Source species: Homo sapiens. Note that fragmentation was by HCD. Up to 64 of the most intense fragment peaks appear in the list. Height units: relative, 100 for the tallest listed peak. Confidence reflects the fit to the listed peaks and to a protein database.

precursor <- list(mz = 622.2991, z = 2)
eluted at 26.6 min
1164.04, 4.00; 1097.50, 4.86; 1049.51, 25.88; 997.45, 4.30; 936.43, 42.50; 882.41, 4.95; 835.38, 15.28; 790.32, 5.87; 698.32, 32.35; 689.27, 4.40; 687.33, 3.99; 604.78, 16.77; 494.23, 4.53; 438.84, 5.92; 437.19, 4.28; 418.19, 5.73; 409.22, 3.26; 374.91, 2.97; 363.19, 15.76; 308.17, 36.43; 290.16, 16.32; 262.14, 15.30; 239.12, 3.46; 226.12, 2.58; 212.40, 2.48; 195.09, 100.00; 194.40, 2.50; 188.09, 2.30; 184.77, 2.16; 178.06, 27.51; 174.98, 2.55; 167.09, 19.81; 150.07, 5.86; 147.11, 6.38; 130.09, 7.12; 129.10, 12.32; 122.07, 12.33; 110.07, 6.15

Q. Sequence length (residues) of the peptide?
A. The peptide has 11 residues.

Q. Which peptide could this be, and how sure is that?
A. GHLTHGFMTDK - high, 99%

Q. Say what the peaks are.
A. 147.11: y1, 262.14: y2, 363.19: y3, 494.23: y4, 698.32: y6, 835.38: y7, 418.19: y7^2, 936.43: y8, 1049.51: y9, 195.09: b2, 308.17: b3, 409.22: b4, 129.10: y1-H2O, 130.09: y1-NH3, 290.16: b3-H2O, 167.09: a2, 239.12: internal-TH, 437.19: internal-GFMT, 110.07: immonium H

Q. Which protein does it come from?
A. Serine hydroxymethyltransferase, cytosolic (SHMT1, P34896), residues 147 to 157.